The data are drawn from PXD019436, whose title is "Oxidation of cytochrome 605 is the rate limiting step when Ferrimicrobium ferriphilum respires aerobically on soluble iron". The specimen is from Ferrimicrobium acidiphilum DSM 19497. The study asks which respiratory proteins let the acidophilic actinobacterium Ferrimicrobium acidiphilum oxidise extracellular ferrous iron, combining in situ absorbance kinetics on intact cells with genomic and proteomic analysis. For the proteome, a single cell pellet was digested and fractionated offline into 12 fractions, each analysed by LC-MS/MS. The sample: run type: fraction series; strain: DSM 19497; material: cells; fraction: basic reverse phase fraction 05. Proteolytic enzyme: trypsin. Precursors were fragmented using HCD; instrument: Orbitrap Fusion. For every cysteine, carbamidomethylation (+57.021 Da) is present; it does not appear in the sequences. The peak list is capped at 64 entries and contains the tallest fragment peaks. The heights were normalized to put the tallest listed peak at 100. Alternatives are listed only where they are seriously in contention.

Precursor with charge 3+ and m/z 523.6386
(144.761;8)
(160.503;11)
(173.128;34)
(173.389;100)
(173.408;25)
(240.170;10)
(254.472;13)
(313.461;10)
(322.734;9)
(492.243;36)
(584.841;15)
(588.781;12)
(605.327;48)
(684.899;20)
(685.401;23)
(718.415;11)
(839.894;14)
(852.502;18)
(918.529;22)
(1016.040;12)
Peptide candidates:
- TVLSHLSLILSTER: 90%
Modified residues: none
Formula: C69H121N19O22
Calculated monoisotopic mass: 1567.8934 Da
Precursor error: +0.4 ppm
Protein match: Uncharacterized protein (FEAC_19770, A0A0D8FVH6)
Location: 285-298
Precursor neutral mass: 1567.894 Da
Order not fixed by the main ion series: T1-V2, L3-S4, H5-L6, S7-L8, S11-R14
Marked peaks:
492.243	y4
605.327	y5
718.415	y6
918.529	y8
584.841	y10++
684.899	y12++
173.128	a2
685.401	y12++ 13C